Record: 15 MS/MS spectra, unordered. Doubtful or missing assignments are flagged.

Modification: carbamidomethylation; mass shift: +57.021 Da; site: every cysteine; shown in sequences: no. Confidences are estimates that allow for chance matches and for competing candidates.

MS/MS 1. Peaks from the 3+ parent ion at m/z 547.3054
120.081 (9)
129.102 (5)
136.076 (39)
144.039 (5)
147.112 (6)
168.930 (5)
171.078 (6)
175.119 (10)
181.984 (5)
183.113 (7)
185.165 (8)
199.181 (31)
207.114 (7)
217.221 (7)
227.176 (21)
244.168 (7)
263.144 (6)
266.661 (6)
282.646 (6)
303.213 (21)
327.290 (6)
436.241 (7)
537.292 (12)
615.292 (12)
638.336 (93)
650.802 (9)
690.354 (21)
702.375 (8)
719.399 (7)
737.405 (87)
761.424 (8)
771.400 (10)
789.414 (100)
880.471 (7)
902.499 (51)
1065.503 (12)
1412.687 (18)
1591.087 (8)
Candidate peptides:
* KFEIDGVIVTTTTSK via the M+1 peak	very high
Monoisotopic mass: 1637.8876 Da
Matched intensity: 57%
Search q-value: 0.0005
Fragment annotation:
120.081 → immonium F
129.102 → y1-H2O
147.112 → y1
436.241 → y4
537.292 → y5
638.336 → y6
719.399 → y7-H2O
737.405 → y7
761.424 → a7
771.400 → b7-H2O
789.414 → b7
902.499 → b8

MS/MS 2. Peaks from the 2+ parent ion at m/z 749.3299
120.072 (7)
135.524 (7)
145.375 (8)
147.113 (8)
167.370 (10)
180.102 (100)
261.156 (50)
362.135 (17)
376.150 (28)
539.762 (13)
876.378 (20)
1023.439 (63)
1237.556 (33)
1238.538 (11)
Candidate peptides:
* LM[+15.9949]DVFEENQN[+0.9840]NK	high
* LM[+15.9949]DVFEEN[+0.9840]QNNK	very low
* LM[+15.9949]DVFEENQNN[+0.9840]K	very low
The site of the modification is ambiguous.
Monoisotopic mass: 1496.6453 Da
Matched intensity: 54%
Fragment annotation (best match):
147.113 → y1
261.156 → y2
376.150 → b3
876.378 → y7
1023.439 → y8
1237.556 → y10

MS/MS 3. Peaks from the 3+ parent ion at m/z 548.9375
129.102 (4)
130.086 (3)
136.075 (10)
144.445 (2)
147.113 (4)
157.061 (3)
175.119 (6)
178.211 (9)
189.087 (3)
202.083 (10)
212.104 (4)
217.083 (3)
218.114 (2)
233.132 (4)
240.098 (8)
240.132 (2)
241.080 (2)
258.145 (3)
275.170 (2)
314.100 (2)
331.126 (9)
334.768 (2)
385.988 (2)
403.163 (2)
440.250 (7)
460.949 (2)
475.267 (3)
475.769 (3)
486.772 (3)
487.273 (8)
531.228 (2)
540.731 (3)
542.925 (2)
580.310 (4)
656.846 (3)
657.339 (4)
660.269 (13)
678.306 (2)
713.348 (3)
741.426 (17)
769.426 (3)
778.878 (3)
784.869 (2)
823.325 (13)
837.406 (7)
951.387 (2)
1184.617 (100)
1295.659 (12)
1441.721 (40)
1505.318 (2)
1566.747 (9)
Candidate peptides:
* SNEQPDRVHIYER via the M+2 peak	very high
Monoisotopic mass: 1641.7859 Da
Matched intensity: 55%
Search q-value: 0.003
Fragment annotation:
136.075 → immonium Y
175.119 → y1
202.083 → b2
314.100 → b3-NH3
331.126 → b3
486.772 → y7²⁺
487.273 → y7²⁺ isotope
580.310 → y4
656.846 → y10²⁺
1184.617 → y9
1295.659 → y10-NH3
1441.721 → y11

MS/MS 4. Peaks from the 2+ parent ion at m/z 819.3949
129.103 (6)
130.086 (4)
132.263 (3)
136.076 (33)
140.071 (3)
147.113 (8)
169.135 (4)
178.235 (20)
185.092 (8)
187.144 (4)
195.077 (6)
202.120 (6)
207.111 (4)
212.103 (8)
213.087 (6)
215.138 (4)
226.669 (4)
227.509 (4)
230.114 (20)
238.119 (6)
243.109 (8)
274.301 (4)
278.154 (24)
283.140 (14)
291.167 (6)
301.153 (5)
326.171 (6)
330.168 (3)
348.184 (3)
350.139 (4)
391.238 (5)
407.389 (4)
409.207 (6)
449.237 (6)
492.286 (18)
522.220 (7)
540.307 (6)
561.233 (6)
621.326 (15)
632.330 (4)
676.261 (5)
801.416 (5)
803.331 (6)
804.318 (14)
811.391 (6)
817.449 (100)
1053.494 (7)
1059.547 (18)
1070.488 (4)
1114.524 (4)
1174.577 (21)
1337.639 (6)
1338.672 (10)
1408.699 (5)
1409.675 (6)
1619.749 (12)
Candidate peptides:
* QTAYN[+0.9840]NQPVETLMK	very high
Monoisotopic mass: 1636.7767 Da
Matched intensity: 70%
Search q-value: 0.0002
Fragment annotation:
129.103 → y1-H2O
130.086 → y1-NH3
136.076 → immonium Y
147.113 → y1
187.144 → internal-TL-CO
202.120 → a2
212.103 → b2-H2O
213.087 → b2-NH3
215.138 → internal-TL
230.114 → b2
243.109 → internal-NQ
278.154 → y2
283.140 → b3-H2O
301.153 → b3
326.171 → internal-PVE
330.168 → internal-VET
391.238 → y3
492.286 → y4
540.307 → internal-PVETL
561.233 → b5-H2O
621.326 → y5
676.261 → b6-NH3
803.331 → b7-H2O
804.318 → b7-NH3
817.449 → y7
1059.547 → y9
1174.577 → y10
1337.639 → y11

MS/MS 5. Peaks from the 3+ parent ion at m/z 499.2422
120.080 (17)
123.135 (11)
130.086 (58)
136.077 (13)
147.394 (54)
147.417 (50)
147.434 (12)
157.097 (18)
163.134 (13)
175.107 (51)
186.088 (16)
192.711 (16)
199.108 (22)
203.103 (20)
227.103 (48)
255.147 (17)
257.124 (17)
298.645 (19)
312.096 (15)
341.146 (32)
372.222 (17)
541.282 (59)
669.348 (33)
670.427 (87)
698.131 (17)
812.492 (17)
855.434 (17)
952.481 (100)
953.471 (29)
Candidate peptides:
* TTPENPWQTQHR via the M+1 peak	high
Monoisotopic mass: 1493.7011 Da
Matched intensity: 35%
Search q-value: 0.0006
Fragment annotation:
175.107 → a2
203.103 → b2
341.146 → internal-PEN
541.282 → y4
669.348 → y5
855.434 → y6
952.481 → y7

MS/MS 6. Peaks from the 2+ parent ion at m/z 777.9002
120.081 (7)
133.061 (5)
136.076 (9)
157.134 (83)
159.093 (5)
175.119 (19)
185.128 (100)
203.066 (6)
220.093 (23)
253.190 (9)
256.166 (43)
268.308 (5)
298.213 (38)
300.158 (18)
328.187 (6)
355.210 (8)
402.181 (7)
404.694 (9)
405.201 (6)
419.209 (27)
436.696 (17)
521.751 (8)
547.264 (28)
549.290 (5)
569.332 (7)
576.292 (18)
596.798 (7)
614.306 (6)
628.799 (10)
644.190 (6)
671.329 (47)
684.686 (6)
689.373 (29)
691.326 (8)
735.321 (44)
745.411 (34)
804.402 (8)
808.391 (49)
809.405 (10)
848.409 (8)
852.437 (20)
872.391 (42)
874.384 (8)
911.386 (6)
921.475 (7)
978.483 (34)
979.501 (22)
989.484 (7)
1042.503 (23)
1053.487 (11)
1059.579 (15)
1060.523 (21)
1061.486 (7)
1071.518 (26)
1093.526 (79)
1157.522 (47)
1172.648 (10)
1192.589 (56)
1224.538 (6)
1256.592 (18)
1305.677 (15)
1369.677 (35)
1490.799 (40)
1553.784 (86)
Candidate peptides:
* LAIVDGLHGMQPM[+15.9949]R via the M+1 peak	high
* LAIVDGLHGMQP[+15.9949]MR via the M+1 peak	very low
The site of the modification is ambiguous.
Monoisotopic mass: 1552.7854 Da
Matched intensity: 58%
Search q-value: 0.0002
Fragment annotation (best match):
157.134 → a2
175.119 → y1
185.128 → b2
298.213 → b3
328.187 → internal-IVD
355.210 → y3-CH4SO
402.181 → y3-NH3
419.209 → y3
436.696 → y7²⁺
521.751 → y9²⁺
547.264 → y4
569.332 → b6
596.798 → y11-CH4SO²⁺
614.306 → y5-CH4SO
628.799 → y11²⁺
671.329 → y6-CH4SO
735.321 → y6
808.391 → y7-CH4SO
872.391 → y7
921.475 → y8-CH4SO
1042.503 → y9
1093.526 → y10-CH4SO
1157.522 → y10
1192.589 → y11-CH4SO
1256.592 → y11
1305.677 → y12-CH4SO
1369.677 → y12

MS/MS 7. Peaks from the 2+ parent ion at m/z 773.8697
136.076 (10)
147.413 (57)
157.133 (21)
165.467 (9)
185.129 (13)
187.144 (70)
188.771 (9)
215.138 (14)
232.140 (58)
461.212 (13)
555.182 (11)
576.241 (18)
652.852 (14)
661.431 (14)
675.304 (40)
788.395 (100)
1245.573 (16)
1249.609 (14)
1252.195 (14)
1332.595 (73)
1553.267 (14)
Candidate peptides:
* TLSDDNILVDNN[+0.9840]GR	very high
Monoisotopic mass: 1545.7271 Da
Matched intensity: 67%
Fragment annotation:
187.144 → a2
215.138 → b2
232.140 → y2
461.212 → y4
576.241 → y5
675.304 → y6
788.395 → y7
1245.573 → y11
1332.595 → y12

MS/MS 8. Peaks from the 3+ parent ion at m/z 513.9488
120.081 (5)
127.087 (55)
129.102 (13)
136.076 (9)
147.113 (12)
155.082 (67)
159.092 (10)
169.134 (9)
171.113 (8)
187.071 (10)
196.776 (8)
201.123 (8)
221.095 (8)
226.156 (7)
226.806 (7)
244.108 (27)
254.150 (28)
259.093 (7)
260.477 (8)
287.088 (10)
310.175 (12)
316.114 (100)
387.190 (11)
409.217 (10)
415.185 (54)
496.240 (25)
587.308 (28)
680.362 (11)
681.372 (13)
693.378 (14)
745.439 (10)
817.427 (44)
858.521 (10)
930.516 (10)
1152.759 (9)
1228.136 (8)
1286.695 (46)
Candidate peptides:
* GPVLGWLHAIN[+0.9840]AYK	high
Monoisotopic mass: 1538.8245 Da
Matched intensity: 61%
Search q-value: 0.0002
Fragment annotation:
127.087 → a2
129.102 → y1-H2O
136.076 → immonium Y
147.113 → y1
155.082 → b2
159.092 → immonium W
171.113 → internal-LG
187.071 → internal-N[+0.9840]A
226.156 → a3
244.108 → internal-GW
254.150 → b3
310.175 → y2
409.217 → y7²⁺
496.240 → y4
587.308 → y10²⁺
680.362 → y6
693.378 → y12²⁺
817.427 → y7
930.516 → y8
1286.695 → y11

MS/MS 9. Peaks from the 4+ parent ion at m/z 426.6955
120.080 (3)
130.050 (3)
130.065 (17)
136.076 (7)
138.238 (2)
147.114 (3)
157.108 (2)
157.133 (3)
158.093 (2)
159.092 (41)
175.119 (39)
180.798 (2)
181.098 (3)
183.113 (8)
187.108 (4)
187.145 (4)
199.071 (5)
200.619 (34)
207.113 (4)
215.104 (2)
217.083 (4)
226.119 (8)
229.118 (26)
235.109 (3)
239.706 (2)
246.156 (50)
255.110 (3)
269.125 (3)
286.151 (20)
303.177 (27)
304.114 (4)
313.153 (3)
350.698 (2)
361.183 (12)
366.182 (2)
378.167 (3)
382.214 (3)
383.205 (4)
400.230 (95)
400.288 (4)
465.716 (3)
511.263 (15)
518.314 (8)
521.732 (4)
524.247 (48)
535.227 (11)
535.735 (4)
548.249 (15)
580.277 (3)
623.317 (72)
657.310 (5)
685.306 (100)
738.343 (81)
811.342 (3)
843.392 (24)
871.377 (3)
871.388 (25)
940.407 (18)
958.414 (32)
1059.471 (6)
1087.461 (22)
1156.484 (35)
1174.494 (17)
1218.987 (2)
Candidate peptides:
* DRFEHWSESEPQR via the M+1 peak	very high
Monoisotopic mass: 1701.7495 Da
Matched intensity: 60%
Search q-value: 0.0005
Fragment annotation:
120.080 → immonium F
157.108 → y1-H2O
158.093 → y1-NH3
159.092 → immonium W
175.119 → y1
199.071 → internal-SE-H2O
200.619 → y3²⁺
217.083 → internal-SE
226.119 → internal-PQ
255.110 → b2-NH3
286.151 → y2-NH3
303.177 → y2
304.114 → internal-SES
383.205 → y3-NH3
400.230 → y3
511.263 → y4-H2O
535.227 → b8-H2O²⁺
548.249 → b4
657.310 → a5
685.306 → b5
843.392 → a6
871.388 → b6
940.407 → b7-H2O
958.414 → b7
1059.471 → a8
1087.461 → b8
1156.484 → b9-H2O
1174.494 → b9

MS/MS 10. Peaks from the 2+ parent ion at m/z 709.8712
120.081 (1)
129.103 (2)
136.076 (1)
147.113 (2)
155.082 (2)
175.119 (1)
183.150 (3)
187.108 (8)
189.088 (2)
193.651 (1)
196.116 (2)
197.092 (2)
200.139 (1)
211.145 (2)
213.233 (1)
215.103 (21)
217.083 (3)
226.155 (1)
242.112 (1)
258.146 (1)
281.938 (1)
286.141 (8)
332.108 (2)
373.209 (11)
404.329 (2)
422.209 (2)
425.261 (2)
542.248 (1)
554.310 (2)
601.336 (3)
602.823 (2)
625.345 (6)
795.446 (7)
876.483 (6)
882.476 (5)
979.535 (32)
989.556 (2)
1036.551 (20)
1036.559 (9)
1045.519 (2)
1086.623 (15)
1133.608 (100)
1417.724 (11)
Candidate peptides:
* SEDPLFDKLPEK via the M+1 peak	high
Monoisotopic mass: 1416.7137 Da
Matched intensity: 19%
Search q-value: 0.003
Fragment annotation:
120.081 → immonium F
129.103 → y1-H2O
147.113 → y1
189.088 → a2
217.083 → b2
258.146 → y2-H2O
332.108 → b3
373.209 → y3
542.248 → b5
876.483 → y7
1045.519 → b9
1086.623 → y9
1417.724 → prec

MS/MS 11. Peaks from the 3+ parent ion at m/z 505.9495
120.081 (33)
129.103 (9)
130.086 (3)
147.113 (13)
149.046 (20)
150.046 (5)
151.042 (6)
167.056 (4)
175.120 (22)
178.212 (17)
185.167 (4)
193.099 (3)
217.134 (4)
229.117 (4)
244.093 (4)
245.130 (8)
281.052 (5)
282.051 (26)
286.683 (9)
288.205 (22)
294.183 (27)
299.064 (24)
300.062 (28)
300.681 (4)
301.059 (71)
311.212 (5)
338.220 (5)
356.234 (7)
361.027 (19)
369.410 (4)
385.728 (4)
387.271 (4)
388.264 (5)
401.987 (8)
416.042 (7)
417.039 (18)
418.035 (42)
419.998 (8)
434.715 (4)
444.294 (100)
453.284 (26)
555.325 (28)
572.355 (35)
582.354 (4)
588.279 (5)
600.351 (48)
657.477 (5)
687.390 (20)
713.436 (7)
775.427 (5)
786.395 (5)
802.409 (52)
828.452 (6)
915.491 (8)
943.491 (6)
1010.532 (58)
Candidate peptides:
* KLNPFLDDQGVLR via the M+1 peak	very high
Monoisotopic mass: 1513.8253 Da
Matched intensity: 49%
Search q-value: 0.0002
Fragment annotation:
120.081 → immonium F
175.120 → y1
217.134 → internal-PF-CO
229.117 → internal-LD
244.093 → internal-DQ
245.130 → internal-PF
286.683 → y5²⁺
288.205 → y2
300.681 → b5²⁺
338.220 → b3-H2O
356.234 → b3
387.271 → y3
444.294 → y4
453.284 → b4
555.325 → y5-NH3
572.355 → y5
600.351 → b5
687.390 → y6
713.436 → b6
802.409 → y7
915.491 → y8
943.491 → b8

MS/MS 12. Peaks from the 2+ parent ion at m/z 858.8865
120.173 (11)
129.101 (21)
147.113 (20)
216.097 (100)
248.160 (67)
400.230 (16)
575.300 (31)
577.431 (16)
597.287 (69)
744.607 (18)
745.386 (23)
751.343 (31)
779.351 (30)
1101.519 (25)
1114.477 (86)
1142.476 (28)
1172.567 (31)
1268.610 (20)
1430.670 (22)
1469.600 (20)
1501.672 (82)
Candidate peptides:
* SQAEEAYNNIPTETK, carrying a sodium ion in place of a proton (+21.982 Da) at an undetermined site	low
Fragment annotation:
129.101 → y1-H2O
147.113 → y1
216.097 → b2
248.160 → y2
597.287 → y5
751.343 → y13²⁺
1101.519 → y9
1172.567 → y10
1469.600 → b13
1501.672 → y13

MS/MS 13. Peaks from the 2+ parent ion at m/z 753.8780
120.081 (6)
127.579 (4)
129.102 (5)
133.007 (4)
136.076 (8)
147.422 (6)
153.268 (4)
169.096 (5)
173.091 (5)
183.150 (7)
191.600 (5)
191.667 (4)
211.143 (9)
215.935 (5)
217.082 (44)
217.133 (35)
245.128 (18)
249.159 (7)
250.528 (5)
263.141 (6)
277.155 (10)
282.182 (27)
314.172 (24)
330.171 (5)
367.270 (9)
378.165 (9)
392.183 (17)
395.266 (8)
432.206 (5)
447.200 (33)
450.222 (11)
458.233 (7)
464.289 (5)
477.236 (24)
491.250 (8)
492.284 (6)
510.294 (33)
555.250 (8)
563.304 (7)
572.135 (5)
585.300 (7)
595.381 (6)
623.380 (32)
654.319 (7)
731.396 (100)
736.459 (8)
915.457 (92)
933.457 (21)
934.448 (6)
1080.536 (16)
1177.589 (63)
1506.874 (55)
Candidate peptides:
* TDLPFW[+15.9949]PALTSDK	moderate
Fragment annotation:
120.081 → immonium F
129.102 → y1-H2O
169.096 → internal-PA
183.150 → internal-LP-CO
211.143 → internal-LP
217.082 → b2
217.133 → internal-PF-CO
245.128 → internal-PF
282.182 → internal-PAL
330.171 → b3
432.206 → y4-H2O
447.200 → internal-PFW[+15.9949]
450.222 → y4
458.233 → y8-H2O²⁺
563.304 → y5
731.396 → y7
915.457 → y8-H2O
933.457 → y8
1080.536 → y9
1177.589 → y10

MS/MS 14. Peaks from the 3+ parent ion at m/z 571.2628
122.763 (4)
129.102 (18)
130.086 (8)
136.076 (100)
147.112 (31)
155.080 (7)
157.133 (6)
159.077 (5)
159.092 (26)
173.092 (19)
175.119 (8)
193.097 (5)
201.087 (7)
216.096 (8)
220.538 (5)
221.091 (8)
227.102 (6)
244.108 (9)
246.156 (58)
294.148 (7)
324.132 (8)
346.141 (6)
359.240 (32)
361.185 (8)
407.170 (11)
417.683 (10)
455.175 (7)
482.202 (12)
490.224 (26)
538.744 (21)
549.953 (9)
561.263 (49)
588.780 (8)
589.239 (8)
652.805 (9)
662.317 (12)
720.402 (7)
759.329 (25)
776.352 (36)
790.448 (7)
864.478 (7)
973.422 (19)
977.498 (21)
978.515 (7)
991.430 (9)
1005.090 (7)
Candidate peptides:
* EAYGWLSQNTAEDAR via the M+1 peak	very high
Monoisotopic mass: 1709.7645 Da
Matched intensity: 63%
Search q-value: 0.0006
Fragment annotation:
136.076 → immonium Y
159.092 → immonium W
173.092 → a2
175.119 → y1
193.097 → internal-YG-CO
201.087 → b2
216.096 → internal-SQ
221.091 → internal-YG
244.108 → internal-GW
246.156 → y2
346.141 → b3-H2O
361.185 → y3
407.170 → internal-YGW
490.224 → y4
561.263 → y5
589.239 → b5-H2O
662.317 → y6
759.329 → y7-NH3
776.352 → y7
973.422 → y9-H2O
991.430 → y9

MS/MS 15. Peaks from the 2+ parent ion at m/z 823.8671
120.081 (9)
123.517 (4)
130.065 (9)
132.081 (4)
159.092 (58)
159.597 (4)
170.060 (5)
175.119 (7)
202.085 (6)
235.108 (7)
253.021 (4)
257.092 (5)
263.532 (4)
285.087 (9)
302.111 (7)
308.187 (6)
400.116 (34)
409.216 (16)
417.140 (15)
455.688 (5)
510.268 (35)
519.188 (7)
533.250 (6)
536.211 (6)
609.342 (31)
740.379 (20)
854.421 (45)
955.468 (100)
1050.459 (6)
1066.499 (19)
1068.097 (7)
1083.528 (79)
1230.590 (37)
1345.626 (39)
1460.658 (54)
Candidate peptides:
* WN[+0.9840]DFQTNMVTSFR	very high
Monoisotopic mass: 1645.7195 Da
Matched intensity: 88%
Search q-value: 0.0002
Fragment annotation:
120.081 → immonium F
159.092 → immonium W
175.119 → y1
235.108 → internal-SF
285.087 → b2-NH3
302.111 → b2
400.116 → b3-NH3
409.216 → y3
417.140 → b3
510.268 → y4
609.342 → y5
740.379 → y6
854.421 → y7
955.468 → y8
1066.499 → y9-NH3
1083.528 → y9
1230.590 → y10
1345.626 → y11
1460.658 → y12

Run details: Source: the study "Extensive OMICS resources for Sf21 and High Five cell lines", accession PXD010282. Species in the dataset: Spodoptera frugiperda and Trichoplusia ni. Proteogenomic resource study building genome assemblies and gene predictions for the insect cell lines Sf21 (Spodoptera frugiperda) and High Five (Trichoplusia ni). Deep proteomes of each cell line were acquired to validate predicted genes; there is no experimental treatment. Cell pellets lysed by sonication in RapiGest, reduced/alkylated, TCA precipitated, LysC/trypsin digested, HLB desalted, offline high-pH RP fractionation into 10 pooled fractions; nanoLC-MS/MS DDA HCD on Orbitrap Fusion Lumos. Enzyme used for proteolysis: trypsin. Processing: isotope clusters collapsed and converted to charge 1; other peaks left as measured.